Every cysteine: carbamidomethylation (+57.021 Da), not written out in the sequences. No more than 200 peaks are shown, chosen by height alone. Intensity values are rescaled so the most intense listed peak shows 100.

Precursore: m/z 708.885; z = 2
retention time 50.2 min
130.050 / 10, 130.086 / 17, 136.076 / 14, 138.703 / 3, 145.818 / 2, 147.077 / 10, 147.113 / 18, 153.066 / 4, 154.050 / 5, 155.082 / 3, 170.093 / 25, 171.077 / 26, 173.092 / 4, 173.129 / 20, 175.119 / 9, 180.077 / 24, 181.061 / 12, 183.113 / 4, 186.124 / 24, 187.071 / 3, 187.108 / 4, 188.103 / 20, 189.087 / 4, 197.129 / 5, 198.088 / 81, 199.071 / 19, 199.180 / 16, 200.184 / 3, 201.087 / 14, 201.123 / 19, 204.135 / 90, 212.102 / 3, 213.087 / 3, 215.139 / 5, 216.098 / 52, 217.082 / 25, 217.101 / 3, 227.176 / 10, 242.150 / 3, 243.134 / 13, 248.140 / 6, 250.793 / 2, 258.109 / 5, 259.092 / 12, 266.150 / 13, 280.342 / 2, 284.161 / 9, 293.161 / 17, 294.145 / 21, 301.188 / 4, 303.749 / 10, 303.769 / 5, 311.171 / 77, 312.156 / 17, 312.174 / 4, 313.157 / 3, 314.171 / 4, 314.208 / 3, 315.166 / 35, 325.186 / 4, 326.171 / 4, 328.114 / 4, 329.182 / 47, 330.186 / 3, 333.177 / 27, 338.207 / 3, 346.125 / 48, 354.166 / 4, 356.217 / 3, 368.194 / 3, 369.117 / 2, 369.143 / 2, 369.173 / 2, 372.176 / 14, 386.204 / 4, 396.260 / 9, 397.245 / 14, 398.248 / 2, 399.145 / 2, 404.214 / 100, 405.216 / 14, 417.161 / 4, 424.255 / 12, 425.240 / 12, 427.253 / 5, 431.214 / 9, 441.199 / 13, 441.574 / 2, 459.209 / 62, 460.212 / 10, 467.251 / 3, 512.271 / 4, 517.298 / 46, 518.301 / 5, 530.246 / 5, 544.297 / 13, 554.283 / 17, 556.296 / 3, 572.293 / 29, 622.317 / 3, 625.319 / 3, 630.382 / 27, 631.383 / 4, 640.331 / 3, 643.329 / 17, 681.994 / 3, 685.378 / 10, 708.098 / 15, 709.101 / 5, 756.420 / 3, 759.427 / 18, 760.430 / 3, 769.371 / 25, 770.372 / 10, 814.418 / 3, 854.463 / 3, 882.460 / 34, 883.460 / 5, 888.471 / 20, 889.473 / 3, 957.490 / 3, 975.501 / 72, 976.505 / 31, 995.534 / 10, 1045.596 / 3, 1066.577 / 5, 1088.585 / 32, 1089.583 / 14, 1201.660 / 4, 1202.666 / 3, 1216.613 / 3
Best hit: QSIISEELIAEGK
Probability correct: 99%
Other contenders: none
Modifications: none | Elemental formula: C61H105N15O23 | Calculated mass: 1415.7508 Da | Bonds covered: 11 of 12 | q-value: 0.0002 | From protein: ADP-sugar pyrophosphatase (NUDT5, A0A9L0R751) | Residues: 15-27 | Organism: Equus caballus
Fragment assignments: 130.086 y(1)-NH3; 147.113 y(1); 173.092 int(AE-CO); 173.129 int(SI-CO); 183.113 int(SI-H2O); 186.124 y(2)-H2O; 187.071 int(EG); 187.108 y(2)-NH3; 188.103 a(2); 189.087 int(SE-CO); 198.088 b(2)-H2O; 199.071 b(2)-NH3; 199.180 int(II-CO); 200.184 int(II-CO) isotope; 201.087 int(AE); 201.123 int(SI); 204.135 y(2); 215.139 int(EL-CO); 216.098 b(2); 217.082 int(SE); 217.101 b(2) isotope; 227.176 int(II); 243.134 int(EL); 258.109 int(AEG); 259.092 int(EE); 301.188 a(3); 311.171 b(3)-H2O; 312.156 b(3)-NH3; 312.174 b(3)-H2O isotope; 313.157 b(3)-NH3 isotope; 314.171 int(IAE); 314.208 int(SII); 315.166 y(3)-H2O; 328.114 int(SEE-H2O); 329.182 b(3); 330.186 b(3) isotope; 333.177 y(3); 338.207 int(ELI-H2O); 346.125 int(SEE); 354.166 int(EEL-H2O); 356.217 int(ELI); 372.176 int(EEL); 386.204 y(4)-H2O; 404.214 y(4); 405.216 y(4) isotope; 424.255 b(4)-H2O; 425.240 b(4)-NH3; 427.253 int(ELIA); 459.209 int(ISEE); 460.212 int(ISEE) isotope; 512.271 b(5)-NH3; 517.298 y(5); 518.301 y(5) isotope; 630.382 y(6); 631.383 y(6) isotope; 640.331 b(6)-H2O; 759.427 y(7); 760.430 y(7) isotope; 769.371 b(7)-H2O; 770.372 b(7)-H2O isotope; 882.460 b(8)-H2O; 883.460 b(8)-H2O isotope; 888.471 y(8); 889.473 y(8) isotope; 957.490 y(9)-H2O; 975.501 y(9); 976.505 y(9) isotope; 995.534 b(9)-H2O; 1066.577 b(10)-H2O; 1088.585 y(10); 1089.583 y(10) isotope; 1201.660 y(11); 1202.666 y(11) isotope

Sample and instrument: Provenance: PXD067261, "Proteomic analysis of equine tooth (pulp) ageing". Sample from Equus caballus. Experimental condition: material: dental pulp of cheek tooth; extract: guanidine hydrochloride extract. The peptides come from proteins digested with trypsin. Tandem mass spectra were obtained on Q Exactive HF.